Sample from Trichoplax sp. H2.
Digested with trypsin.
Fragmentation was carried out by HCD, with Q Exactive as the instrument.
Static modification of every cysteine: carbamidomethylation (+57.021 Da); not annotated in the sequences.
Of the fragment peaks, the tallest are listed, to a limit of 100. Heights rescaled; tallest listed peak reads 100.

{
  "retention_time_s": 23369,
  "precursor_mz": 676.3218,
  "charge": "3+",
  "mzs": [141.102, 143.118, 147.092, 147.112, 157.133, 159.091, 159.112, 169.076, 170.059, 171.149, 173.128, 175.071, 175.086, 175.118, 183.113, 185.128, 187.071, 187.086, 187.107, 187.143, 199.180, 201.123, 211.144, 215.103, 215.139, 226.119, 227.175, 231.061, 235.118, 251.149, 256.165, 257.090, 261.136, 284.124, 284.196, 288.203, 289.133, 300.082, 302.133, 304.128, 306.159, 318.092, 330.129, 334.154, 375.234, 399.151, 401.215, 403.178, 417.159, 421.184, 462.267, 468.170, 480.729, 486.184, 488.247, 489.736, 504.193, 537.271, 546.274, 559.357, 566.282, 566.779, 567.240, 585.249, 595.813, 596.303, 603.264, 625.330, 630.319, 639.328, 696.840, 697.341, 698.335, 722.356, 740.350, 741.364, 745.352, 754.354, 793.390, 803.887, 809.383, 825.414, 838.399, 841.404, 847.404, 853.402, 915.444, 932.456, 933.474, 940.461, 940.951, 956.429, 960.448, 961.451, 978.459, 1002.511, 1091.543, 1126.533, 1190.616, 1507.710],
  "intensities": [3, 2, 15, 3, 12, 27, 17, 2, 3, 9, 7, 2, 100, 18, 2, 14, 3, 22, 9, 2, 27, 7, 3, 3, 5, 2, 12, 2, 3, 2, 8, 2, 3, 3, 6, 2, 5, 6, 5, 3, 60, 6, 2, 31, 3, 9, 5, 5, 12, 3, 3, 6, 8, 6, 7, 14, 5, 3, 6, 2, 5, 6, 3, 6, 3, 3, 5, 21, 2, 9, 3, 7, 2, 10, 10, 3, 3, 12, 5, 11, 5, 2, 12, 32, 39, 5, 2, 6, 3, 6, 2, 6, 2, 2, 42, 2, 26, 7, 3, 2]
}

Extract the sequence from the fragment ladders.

The precursor ion (m/z 676.3218, charge 3+) has a neutral mass of 2025.944 Da.

y series read C-terminus first; origin at water plus a proton (19.018):
y1 175.118: +156.100 = R
y2 288.203: +113.085 = L/I
y3 375.234: +87.031 = S
y4 462.267: +87.033 = S
y5 625.330: +163.063 = Y
y6 740.350: +115.020 = D
y7 841.404: +101.054 = T
y8 978.459: +137.055 = H
y9 1091.543: +113.084 = L/I
y10 1190.616: +99.073 = V
y ion 1507.710: +317.094 = an unread stretch
From the last y ion to the whole peptide (MH+): 519.24 = an unread stretch

The b ladder begins at 1.007 (a proton) and is read from the N-terminus:
b2 334.154: +333.147 = perhaps F + W (order unknown)
b3 421.184: +87.030 = S

Between the cleavages of b 421.184 and y 1507.710, by the precursor mass: 99.06 = V

Together the steps give <333.147>SV<317.094>VLHTDYSSLR, with each open stretch written as its mass. Any L could be I.

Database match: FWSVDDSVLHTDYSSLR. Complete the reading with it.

- FW: calculated 333.148, observed 333.147
- DDS: calculated 317.086, observed 317.094
Whole peptide: calculated 2025.943 Da, measured 2025.944.

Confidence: 99%
Fragment assignments: [(159.091, "Imm-W"), (159.112, "internal SV-CO"), (173.128, "internal SL-CO"), (175.071, "internal SS"), (175.118, "y1"), (183.113, "internal SL-H2O"), (187.107, "internal SV"), (201.123, "internal SL"), (215.103, "internal VD"), (231.061, "internal DD"), (251.149, "internal LH"), (284.124, "internal SVD-H2O"), (288.203, "y2"), (300.082, "internal DDS-H2O"), (302.133, "internal SVD"), (306.159, "a2"), (318.092, "internal DDS"), (330.129, "internal VDD"), (334.154, "b2"), (375.234, "y3"), (403.178, "b3-H2O"), (417.159, "internal SVDD"), (421.184, "b3"), (462.267, "y4"), (480.729, "y8-H2O 2+"), (489.736, "y8 2+"), (537.271, "y9-H2O 2+"), (546.274, "y9 2+"), (595.813, "y10 2+"), (625.330, "y5"), (630.319, "y11-H2O 2+"), (639.328, "y11 2+"), (696.840, "y12 2+"), (722.356, "y6-H2O"), (740.350, "y6"), (745.352, "y13-H2O 2+"), (754.354, "y13 2+"), (803.887, "y14 2+"), (838.399, "y15-H2O 2+"), (841.404, "y7"), (847.404, "y15 2+"), (960.448, "y8-H2O"), (961.451, "y8-H2O isotope"), (978.459, "y8"), (1091.543, "y9"), (1190.616, "y10"), (1507.710, "y13")]